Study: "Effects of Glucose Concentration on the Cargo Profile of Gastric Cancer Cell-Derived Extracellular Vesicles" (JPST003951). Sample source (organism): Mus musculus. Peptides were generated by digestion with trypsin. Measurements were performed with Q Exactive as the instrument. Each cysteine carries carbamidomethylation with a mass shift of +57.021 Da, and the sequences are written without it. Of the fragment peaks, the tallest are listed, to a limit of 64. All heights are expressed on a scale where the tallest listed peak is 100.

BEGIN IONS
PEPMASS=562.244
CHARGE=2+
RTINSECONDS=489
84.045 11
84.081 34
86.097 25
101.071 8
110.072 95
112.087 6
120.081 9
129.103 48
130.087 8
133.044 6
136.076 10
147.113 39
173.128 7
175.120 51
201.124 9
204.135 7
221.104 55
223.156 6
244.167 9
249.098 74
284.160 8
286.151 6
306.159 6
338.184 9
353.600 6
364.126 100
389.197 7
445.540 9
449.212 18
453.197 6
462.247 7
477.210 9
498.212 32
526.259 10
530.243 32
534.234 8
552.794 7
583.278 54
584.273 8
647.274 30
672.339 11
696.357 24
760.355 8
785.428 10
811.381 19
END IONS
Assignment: [-17.0265]-QHDLGHM[+15.9949]MR (confidence 0.90); alternatively [-17.0265]-QHDLGHMM[+15.9949]R (confidence 0.10)
Modified residues: cyclisation to pyroglutamate on the N-terminus and oxidation on M7 | Monoisotopic mass: 1122.4699 Da | Explained intensity: 70% | Cleavages seen: 7 of 8 | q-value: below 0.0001 | Observed mass: 1122.473 Da | Order not shown by the fragments: Q1-H2
Peak annotations for the first candidate:
a1 84.045
immonium L/I 86.097
immonium Q 101.071
immonium H 110.072
immonium R-NH3 112.087
y1 175.120
a2 221.104
b2 249.098
y2 306.159
b3 364.126
y3-CH4SO 389.197
a4 449.212
y3 453.197
b4 477.210
y8-NH3^2+ 498.212
y4-CH4SO 526.259
parent-CH4SO^2+ 530.243
b5 534.234
y5-CH4SO 583.278
y5 647.274
y6-CH4SO 696.357
y6 760.355